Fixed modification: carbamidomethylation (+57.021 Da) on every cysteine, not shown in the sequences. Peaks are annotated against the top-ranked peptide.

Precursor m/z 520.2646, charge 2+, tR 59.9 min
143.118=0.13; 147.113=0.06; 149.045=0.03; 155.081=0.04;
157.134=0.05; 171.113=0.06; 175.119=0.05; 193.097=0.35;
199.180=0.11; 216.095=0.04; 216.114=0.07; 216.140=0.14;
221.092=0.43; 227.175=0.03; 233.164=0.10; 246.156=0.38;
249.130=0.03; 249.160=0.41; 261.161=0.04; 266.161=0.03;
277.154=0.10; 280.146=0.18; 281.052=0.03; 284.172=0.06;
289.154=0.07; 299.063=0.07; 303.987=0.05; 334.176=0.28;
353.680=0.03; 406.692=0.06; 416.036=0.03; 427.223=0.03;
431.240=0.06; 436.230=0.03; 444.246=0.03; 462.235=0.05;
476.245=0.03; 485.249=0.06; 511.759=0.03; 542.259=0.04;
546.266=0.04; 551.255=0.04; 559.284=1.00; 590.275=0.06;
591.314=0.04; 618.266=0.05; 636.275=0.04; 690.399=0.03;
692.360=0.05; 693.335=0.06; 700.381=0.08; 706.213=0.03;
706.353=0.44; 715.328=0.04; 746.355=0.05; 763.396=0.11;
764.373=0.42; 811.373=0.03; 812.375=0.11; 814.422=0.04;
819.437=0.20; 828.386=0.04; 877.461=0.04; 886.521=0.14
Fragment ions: 175.119: y1 +R; 246.156: y2 +A; 462.235: y4 +TD; 559.284: y5 +P; 280.146: y5++; 706.353: y6 +F; 353.680: y6++; 819.437: y7 +L; 221.092: b2 +GY; 334.176: b3 +L; 542.259: y5-NH3; 193.097: a2; 233.164: int LF-CO; 249.160: int YL-CO; 261.161: int LF; 277.154: int YL
Peptide call: GYLFPTDAR, 99%
Formula: C48H70N12O14 | Calculated monoisotopic mass: 1038.5134 Da | Precursor error: +1.2 ppm | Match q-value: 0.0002 | Precursor neutral mass: 1038.515 Da | Residues the ladder does not order: G1-Y2, T6-D7

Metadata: Organism of origin: Bos taurus. Proteins were digested with trypsin. Fragmentation: HCD; instrument: Q Exactive.